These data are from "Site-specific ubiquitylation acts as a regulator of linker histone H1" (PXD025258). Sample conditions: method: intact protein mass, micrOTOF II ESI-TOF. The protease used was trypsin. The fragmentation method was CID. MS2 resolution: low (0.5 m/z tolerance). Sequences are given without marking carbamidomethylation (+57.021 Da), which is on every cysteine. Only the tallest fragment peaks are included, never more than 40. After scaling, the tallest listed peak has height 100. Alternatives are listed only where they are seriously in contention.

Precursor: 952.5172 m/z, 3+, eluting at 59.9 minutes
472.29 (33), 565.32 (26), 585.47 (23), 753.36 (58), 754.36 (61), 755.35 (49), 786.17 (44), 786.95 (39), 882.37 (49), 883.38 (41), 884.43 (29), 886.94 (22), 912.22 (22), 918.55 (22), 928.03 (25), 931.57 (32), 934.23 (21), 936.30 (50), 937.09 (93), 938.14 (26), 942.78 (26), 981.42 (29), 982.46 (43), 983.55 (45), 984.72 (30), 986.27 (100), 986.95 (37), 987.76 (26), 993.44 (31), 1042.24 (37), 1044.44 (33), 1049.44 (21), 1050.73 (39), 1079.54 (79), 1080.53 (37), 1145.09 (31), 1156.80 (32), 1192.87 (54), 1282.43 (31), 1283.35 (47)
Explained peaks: 472.29 -> y4, 585.47 -> y5 +L, 882.37 -> y8 +LAL, 1283.35 -> y12, 1044.44 -> b21++, 1079.54 -> b22++ +A, 1192.87 -> b24++ +LL
Candidate sequences:
#1 SGSPLVIGLGMGENFIASDQLALLPVTR (0.35)
#2 none of these (0.65)
Precursor neutral mass: 2854.530 Da